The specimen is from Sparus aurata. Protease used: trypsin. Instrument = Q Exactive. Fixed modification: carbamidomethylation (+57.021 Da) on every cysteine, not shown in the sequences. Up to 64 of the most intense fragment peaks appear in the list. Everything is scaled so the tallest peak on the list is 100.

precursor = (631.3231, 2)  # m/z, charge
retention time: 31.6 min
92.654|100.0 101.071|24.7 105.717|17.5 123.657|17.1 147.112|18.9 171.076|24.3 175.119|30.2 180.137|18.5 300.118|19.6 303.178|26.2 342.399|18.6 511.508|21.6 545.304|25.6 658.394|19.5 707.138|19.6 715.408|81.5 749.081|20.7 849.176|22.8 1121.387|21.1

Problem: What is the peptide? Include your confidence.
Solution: STETQGLIEQR
Posterior probability: 99%
Not ruled out: nothing close

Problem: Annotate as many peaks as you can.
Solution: 101.071 (Imm-Q) | 171.076 (b2-H2O) | 175.119 (y1) | 300.118 (b3-H2O) | 303.178 (y2) | 545.304 (y4) | 658.394 (y5) | 715.408 (y6)

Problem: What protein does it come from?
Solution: Golgin A2 (GOLGA2, A0A671V0P9), residues 656 to 666.

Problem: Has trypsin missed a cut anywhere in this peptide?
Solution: None were missed.